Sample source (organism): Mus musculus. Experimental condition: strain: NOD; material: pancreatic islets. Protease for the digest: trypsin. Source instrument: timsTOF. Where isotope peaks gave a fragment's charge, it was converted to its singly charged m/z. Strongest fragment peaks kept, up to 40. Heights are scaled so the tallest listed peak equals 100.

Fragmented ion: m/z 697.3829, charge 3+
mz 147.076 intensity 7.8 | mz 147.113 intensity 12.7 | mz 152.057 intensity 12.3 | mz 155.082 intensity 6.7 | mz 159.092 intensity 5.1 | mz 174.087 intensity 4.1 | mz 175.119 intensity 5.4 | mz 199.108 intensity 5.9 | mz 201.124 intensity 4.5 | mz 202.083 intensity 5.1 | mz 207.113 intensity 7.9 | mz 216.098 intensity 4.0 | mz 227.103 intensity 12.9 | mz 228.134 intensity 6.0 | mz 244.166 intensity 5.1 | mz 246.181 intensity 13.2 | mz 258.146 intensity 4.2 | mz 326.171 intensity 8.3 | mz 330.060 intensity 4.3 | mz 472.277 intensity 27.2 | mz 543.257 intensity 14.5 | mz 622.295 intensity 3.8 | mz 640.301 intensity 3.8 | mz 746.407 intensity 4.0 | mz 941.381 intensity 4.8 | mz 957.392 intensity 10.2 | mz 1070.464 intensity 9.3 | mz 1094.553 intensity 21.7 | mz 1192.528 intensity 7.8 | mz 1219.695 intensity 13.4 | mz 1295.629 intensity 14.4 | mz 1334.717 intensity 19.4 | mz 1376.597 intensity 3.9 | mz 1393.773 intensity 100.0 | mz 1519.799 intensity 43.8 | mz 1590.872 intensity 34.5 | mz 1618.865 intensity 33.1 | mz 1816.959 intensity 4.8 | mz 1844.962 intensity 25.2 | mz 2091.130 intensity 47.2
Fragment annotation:
b13: 1519.799
a14: 1590.872
b14: 1618.865
y4: 472.277
b16: 1844.962
b11: 1334.717
b10: 1219.695
y2: 246.181
y1: 147.113
VPE internal: 326.171
a16: 1816.959
Match: (+57.02)-RPLRPQVVTDDGQVPEVK
Confidence: 0.35
Alternatives: none close
Neutral mass: 2089.127 Da